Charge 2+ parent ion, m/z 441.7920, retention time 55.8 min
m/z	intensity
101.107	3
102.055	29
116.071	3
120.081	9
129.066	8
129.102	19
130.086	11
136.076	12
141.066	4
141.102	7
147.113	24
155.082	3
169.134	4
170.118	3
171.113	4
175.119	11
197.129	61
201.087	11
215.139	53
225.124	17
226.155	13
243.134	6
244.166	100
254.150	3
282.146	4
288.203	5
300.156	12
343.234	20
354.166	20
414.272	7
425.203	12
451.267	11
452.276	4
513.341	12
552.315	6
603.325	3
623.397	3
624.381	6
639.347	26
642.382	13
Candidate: K(+57.02)GIIPGIK
Estimated probability: 0.35
Close rivals: something unlisted (0.65)
Neutral mass: 881.569 Da
Interpreted peaks: y1 = 147.113 | y1-H2O = 129.102 | b4-H2O²⁺ = 226.155 | y1-NH3 = 130.086 | y4 = 414.272 | b6 = 623.397 | imm(K) = 101.107

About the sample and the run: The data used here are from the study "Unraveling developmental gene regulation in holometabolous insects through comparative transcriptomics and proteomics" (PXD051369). Derived from Bombyx mori. Experimental condition: material: whole animal; time: egg, freshly laid (white); stage: egg. The peptides come from proteins digested with trypsin. Measured on Orbitrap Exploris 480 (HCD).